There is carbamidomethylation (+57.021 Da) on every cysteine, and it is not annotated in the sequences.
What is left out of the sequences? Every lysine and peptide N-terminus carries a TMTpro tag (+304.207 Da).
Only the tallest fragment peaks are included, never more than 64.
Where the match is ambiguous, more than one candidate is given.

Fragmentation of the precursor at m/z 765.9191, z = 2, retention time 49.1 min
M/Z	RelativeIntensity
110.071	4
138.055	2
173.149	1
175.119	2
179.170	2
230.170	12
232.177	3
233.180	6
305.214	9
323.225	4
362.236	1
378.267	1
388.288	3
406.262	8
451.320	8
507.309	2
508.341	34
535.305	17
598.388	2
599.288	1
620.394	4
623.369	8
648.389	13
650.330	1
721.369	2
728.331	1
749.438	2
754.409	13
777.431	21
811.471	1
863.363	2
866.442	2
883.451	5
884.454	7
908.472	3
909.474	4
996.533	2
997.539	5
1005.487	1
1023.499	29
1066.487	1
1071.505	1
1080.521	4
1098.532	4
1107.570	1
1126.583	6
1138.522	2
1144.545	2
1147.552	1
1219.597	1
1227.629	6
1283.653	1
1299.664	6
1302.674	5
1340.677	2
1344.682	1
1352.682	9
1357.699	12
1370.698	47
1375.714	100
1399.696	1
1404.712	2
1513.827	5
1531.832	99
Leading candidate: TEIEMDGK
Assignment confidence: 99%
Mods: only the fixed ones | Monoisotopic mass: 1529.8256 Da | Precursor mass error: -1.3 ppm | Share of listed intensity explained: 33% | Bonds covered: 7 of 7 | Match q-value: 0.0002 | Protein match: Sodium/calcium exchanger 1 (Slc8a1, Q01728) | Taxon: Rattus norvegicus
Assignments: 508.34 y2, 1023.50 b6, 777.43 b4, 535.31 b2, 754.41 y4, 648.39 b3, 305.21 tag ion, 406.26 b1, 623.37 y3, 451.32 y1, 883.45 y5, 620.39 a3, 1080.52 b7, 908.47 b5, 996.53 y6, 749.44 a4, 507.31 a2, 1005.49 b6-H2O, 1107.57 y7-H2O, 378.27 a1

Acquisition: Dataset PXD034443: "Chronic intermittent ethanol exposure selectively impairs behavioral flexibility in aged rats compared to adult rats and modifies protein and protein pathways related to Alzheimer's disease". The sample was sourced from Rattus norvegicus. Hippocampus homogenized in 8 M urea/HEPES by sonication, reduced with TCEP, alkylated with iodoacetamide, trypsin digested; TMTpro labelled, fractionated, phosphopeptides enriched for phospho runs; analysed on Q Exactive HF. Recorded for this sample: material: hippocampus; time: young adult (8 weeks old at start); tmt mix: ethanol gavage and water gavage rats; fraction: 16. Digestion of the proteins employed trypsin. Mass spectrometer: Q Exactive HF.